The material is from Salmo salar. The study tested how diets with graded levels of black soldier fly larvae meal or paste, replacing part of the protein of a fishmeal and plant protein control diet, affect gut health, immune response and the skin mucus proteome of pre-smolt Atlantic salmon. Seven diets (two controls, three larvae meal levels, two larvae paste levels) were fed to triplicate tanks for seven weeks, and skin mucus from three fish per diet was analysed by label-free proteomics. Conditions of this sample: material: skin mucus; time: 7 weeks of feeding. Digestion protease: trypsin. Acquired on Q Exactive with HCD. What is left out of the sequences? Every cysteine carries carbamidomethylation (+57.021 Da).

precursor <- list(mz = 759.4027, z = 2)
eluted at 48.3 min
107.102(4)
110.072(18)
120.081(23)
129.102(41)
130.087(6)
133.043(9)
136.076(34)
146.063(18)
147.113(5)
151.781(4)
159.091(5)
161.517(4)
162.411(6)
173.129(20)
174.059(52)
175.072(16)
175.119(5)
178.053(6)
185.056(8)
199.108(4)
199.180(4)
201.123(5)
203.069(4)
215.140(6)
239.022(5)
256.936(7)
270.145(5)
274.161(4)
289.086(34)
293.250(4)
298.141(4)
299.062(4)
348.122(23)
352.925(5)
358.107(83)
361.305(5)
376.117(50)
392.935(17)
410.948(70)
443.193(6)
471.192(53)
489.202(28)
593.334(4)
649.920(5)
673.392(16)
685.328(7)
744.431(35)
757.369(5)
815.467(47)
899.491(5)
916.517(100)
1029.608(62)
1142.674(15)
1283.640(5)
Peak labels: 147.113 (y1 +K), 673.392 (y5), 744.431 (y6 +A), 815.467 (y7 +A), 916.517 (y8 +T), 1029.608 (y9 +L), 1142.674 (y10 +L), 174.059 (b1 +[Acetyl]-M), 289.086 (b2 +D), 376.117 (b3 +S), 489.202 (b4 +L), 129.102 (y1-H2O), 130.087 (y1-NH3), 899.491 (y8-NH3), 358.107 (b3-H2O), 471.192 (b4-H2O), 685.328 (b6-H2O), 146.063 (a1), 348.122 (a3), 173.129 (internal SL-CO), 201.123 (internal SL), 215.140 (internal LT)
Ranking:
  [Acetyl]-MDSLLTAAQIREK (secure)
PTMs: acetylation on the N-terminus; Chemical formula: C64H112N18O22S; Intensity explained: 70%; Bond coverage: 9 of 12; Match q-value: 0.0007; Source protein: Alanine--tRNA ligase (SYAC, B5X2C6); Protein's organism: Salmo salar; Neutral mass: 1516.791 Da; Stretches of unproven order: Q9-E12